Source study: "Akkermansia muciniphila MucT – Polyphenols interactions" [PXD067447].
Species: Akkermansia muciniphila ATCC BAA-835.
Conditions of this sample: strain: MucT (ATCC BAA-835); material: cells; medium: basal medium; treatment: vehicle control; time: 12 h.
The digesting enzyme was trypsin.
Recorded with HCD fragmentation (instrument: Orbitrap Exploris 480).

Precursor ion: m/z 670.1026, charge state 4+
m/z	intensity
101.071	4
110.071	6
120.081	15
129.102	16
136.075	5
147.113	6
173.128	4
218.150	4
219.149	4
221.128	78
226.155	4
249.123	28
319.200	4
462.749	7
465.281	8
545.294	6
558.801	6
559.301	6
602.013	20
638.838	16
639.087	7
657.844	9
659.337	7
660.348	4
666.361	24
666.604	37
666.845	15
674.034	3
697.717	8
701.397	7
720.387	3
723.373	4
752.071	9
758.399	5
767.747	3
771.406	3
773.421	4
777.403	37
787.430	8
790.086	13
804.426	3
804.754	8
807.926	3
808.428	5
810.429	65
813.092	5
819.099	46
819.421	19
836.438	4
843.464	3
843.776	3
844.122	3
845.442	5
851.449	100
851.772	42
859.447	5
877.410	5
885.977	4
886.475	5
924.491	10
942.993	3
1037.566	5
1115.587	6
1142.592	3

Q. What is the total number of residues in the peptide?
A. It contains 23 residues.

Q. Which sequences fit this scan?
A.
1. TFVGNFIARELDNYLHKNPETAK (confidence 0.99)

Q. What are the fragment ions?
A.
mz,ion
110.071,Imm-H
120.081,Imm-F
129.102,y1-H2O
136.075,Imm-Y
147.113,y1
218.150,y2
221.128,a2
249.123,b2
319.200,y3
462.749,y8++
545.294,y5
657.844,y11++
659.337,y6
720.387,y18+++
758.399,y19+++
777.403,y20+++
787.430,y7
810.429,y21+++
859.447,y22+++
924.491,y8
1037.566,y9